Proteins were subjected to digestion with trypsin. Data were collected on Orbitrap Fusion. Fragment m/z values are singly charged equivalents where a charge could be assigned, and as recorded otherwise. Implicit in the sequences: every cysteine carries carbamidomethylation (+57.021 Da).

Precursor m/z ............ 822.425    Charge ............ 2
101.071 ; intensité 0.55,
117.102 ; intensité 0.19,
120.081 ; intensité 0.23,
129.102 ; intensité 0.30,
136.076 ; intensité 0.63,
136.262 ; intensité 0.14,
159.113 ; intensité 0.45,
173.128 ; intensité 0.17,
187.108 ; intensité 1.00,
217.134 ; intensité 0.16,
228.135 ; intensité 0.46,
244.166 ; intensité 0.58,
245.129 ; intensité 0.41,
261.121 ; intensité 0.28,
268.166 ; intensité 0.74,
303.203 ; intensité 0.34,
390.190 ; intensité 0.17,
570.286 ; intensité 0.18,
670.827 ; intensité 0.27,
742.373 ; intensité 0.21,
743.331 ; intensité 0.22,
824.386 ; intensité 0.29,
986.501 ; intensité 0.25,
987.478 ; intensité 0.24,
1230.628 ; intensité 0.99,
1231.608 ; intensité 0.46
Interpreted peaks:
mz,ion
244.166,y2 +PK
570.286,y4 +YY
742.373,y6 +TA
986.501,y8 +PF
1230.628,y10 +PF
187.108,b2 +VS
129.102,y1-H2O
670.827,y11-H2O++
268.166,b3-H2O
159.113,a2
217.134,int. PF-CO
228.135,int. VQ
245.129,int. PF
261.121,int. YP
101.071,Imm-Q
120.081,Imm-F
136.076,Imm-Y
Potential peptides:
1. VSVQPFPFTAYYPK: 0.90
Modified residues: none; Elemental formula: C82H114N16O20; Share of listed intensity explained: 77%; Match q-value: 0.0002